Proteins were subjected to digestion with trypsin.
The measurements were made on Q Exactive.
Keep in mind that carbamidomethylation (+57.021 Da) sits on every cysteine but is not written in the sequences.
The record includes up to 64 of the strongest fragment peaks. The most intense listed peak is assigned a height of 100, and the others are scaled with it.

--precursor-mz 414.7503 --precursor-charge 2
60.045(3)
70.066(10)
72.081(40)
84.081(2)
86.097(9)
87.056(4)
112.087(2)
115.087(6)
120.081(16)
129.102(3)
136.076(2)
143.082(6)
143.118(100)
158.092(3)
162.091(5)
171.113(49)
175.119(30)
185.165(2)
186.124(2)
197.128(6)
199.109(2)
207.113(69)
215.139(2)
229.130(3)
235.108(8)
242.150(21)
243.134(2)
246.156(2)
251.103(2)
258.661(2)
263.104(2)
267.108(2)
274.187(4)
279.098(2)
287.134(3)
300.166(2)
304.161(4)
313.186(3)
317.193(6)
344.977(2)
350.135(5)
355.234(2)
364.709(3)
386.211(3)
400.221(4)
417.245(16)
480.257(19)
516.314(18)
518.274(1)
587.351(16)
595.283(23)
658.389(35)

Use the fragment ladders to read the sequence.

With m/z 414.7503 and charge 2+, the precursor has a neutral mass of 827.486 Da.

y ions: C-terminus first, starting mass water plus a proton (19.018):
y1 175.119: +156.101 = R
y2 304.161: +129.042 = E
y3 417.245: +113.084 = L/I
y4 516.314: +99.069 = V
y5 587.351: +71.037 = A
y6 658.389: +71.038 = A
Beyond the last y ion, up to the whole peptide (MH+): 170.10 = perhaps A + V, or G + L/I (order unknown)

b series, read from the N-terminus, starting from a proton (1.007):
b2 171.113: +170.106 = perhaps A + V, or G + L/I (order unknown)
b3 242.150: +71.037 = A
b4 313.186: +71.036 = A

Reading, N- to C-terminus: <170.106>AAVLER (unresolved stretches are given as masses). Any L could be I.

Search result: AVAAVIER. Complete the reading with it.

170.106 = AV (calculated 170.106)
Peptide mass: 827.487 Da (calculated).

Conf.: 0.99
Identified fragments:
ion	m/z
y1+	175.119
y2+	304.161
y3+	417.245
y4+	516.314
y4++	258.661
y5+	587.351
y6+	658.389
b2+	171.113
b3+	242.150
b4+	313.186
y1-NH3+	158.092
y2-NH3+	287.134
y3-NH3+	400.221
a2+	143.118
int(AA-CO)	115.087
int(AA)	143.082
int(IE-CO)	215.139
int(IE)	243.134
int(AAVI)	355.234
imm V	72.081
imm L/I	86.097
imm R-NH3	112.087
Another precursor seems to contribute: SFDYAAR (2+, m/z 415.20): b2+ 235.108, y2+ 246.156, y3+ 317.193, b3+ 350.135, y4+ 480.257, y5+ 595.283